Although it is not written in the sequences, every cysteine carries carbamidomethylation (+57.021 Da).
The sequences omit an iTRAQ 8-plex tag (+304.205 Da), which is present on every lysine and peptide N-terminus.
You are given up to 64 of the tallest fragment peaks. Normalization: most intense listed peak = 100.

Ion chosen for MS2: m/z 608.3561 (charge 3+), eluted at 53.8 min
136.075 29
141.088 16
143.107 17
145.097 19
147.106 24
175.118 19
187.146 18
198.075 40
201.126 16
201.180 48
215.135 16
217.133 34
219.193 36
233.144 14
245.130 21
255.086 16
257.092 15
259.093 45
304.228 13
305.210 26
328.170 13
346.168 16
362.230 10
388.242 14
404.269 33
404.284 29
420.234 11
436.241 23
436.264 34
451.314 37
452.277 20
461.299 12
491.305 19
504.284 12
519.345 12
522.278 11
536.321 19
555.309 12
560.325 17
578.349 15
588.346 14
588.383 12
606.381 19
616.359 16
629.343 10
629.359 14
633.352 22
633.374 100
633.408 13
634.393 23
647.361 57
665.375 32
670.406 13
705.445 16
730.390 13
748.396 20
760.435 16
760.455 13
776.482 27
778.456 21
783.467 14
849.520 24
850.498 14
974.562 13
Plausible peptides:
#1 VSSSIALLDPFTLR | 0.99
Formula: C76[13C]7H139N20[15N]O24
Error: -2.3 ppm
Bonds covered: 10 of 13
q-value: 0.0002
Observed mass: 1822.046 Da
Residues the ladder does not order: F11-L13
Peak labels:
- 175.118: y1
- 536.321: y4
- 633.374: y5
- 748.396: y6
- 974.562: y8
- 404.284: b1
- 491.305: b2
- 578.349: b3
- 665.375: b4
- 778.456: b5
- 730.390: y6-H2O
- 560.325: b3-H2O
- 647.361: b4-H2O
- 760.455: b5-H2O
- 305.210: whole tag

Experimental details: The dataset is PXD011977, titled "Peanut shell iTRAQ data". The sample was obtained from Arachis hypogaea. Conditions of this sample: run type: fraction series; material: shell; extract: high-pH reversed-phase peptide fraction; itraq channels: mixed treatment conditions. Protease for the digest: trypsin. Instrument = TripleTOF 5600.